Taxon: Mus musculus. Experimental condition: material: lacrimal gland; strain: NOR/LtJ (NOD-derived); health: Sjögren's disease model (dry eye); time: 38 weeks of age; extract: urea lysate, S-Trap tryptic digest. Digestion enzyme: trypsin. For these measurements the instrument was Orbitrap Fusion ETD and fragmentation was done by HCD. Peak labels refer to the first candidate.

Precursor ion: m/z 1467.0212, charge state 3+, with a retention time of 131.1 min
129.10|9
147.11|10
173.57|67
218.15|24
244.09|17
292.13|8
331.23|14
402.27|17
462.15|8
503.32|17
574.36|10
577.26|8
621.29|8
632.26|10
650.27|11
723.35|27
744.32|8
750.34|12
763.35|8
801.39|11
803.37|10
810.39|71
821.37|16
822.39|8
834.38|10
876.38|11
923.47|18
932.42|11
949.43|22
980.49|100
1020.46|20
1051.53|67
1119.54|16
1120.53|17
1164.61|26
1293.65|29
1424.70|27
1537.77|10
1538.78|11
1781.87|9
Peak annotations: {"y10": 980.49, "y8": 810.39, "y11": 1051.53, "y13": 1293.65, "y14": 1424.70, "y7": 723.35, "y12": 1164.61, "y2": 218.15, "b8": 949.43, "b9": 1020.46, "y9": 923.47, "DQ internal": 244.09, "y5": 503.32, "y4": 402.27, "b7": 821.37, "b10": 1119.54, "y3": 331.23, "b6": 750.34, "y15 isotope": 1538.78, "y1": 147.11, "y6": 574.36, "y15": 1537.77, "y1-H2O": 129.10, "YQ internal": 292.13, "b5": 621.29}
Proposed peptide: YLSQEEAQAVDQELFNEYQFSVDQLMELAGLSC[Methylthio]ATAIAK - firm
Formula: C192H296N46O66S3
Theoretical neutral mass: 4398.0382 Da
Backbone bonds with an ion: 21 of 38
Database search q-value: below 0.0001
From protein: NAD(P)H-hydrate epimerase (Naxe, Q8K4Z3)
Measured neutral mass: 4398.042 Da
Order not shown by the fragments: Y1-E5, D11-Q24